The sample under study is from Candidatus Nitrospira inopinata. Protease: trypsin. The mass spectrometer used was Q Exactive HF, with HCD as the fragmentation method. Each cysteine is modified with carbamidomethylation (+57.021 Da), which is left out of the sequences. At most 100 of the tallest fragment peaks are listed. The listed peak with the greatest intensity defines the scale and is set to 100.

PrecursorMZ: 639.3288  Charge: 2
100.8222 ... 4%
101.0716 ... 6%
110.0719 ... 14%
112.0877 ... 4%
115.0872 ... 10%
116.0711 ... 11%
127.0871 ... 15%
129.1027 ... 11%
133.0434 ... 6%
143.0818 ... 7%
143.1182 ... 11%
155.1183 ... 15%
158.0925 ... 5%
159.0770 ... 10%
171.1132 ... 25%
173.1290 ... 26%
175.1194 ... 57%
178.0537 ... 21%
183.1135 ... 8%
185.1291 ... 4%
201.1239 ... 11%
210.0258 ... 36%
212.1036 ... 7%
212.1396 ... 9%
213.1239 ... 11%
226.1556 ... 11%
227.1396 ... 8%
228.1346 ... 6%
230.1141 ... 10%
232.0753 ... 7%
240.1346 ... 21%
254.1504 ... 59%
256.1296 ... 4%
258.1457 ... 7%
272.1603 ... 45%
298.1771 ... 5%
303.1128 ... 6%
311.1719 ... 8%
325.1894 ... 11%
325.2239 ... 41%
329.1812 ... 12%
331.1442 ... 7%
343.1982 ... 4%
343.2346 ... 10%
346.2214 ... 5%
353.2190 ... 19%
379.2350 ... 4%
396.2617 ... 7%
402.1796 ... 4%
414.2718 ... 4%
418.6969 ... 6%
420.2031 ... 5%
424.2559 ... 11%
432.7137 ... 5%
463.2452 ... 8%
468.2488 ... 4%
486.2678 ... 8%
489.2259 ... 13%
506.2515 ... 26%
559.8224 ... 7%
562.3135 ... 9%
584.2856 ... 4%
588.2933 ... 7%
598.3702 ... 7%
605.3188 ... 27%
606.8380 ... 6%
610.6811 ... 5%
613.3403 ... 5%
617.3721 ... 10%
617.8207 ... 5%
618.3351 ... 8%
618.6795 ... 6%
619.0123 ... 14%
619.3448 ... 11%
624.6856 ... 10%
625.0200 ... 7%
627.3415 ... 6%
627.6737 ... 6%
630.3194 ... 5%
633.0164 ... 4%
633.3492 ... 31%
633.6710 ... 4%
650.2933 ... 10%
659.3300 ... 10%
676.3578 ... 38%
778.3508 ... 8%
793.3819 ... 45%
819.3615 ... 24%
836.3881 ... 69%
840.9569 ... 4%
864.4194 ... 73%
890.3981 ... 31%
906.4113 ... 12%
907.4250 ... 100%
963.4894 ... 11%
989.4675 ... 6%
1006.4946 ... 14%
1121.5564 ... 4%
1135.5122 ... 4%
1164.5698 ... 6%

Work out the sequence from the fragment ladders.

At charge 2+, a precursor m/z of 639.3288 gives a neutral mass of 1276.643 Da.

y ladder, read from the C-terminal end, beginning with water plus a proton (19.018):
y1 175.1194: +156.1016 = R
y2 346.2214: +171.1020 = K(+43.01)
y3 506.2515: +160.0301 = C(+57.02)
y4 605.3188: +99.0673 = V
y5 676.3578: +71.0390 = A
y6 836.3881: +160.0303 = C(+57.02)
y7 907.4250: +71.0369 = A
y8 1006.4946: +99.0696 = V
y10 1164.5698: +158.0752 = possibly A + S, or G + T
Delta (MH+ - last y): 113.08 = L/I

b series, reading in from the N-terminus, initial value a proton (1.007):
b2 171.1132: +170.1059 = possibly A + V, or G + L/I
b3 272.1603: +101.0471 = T

b 171.1132 plus y 1164.5698 differs from the neutral mass plus two protons by 57.03 = G

Answer: the peptide is LGTVACAVCK[+43.0058]R, with calculated mass 1276.638 Da. The ladders do not distinguish L from I.

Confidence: 90%
Matched peaks: imm R-NH3 (112.0877); imm C(cam) (133.0434); a2 (143.1182); y1-NH3 (158.0925); int GT (159.0770); b2 (171.1132); int TV-CO (173.1290); y1 (175.1194); int TV-H2O (183.1135); int TV (201.1239); int AC (232.0753); int GTV-H2O (240.1346); b3-H2O (254.1504); int GTV (258.1457); b3 (272.1603); int ACA (303.1128); int GTVA (329.1812); int VAC (331.1442); y2 (346.2214); b4-H2O (353.2190); int VACA (402.1796); y6++ (418.6969); b5-H2O (424.2559); y3-NH3 (489.2259); y3 (506.2515); b6-H2O (584.2856); y4-NH3 (588.2933); y4 (605.3188); precursor-H2O++ (630.3194); y5-NH3 (659.3300); y5 (676.3578); y6-NH3 (819.3615); y6 (836.3881); y7-NH3 (890.3981); y7 (907.4250); y8-NH3 (989.4675); y8 (1006.4946); y10 (1164.5698)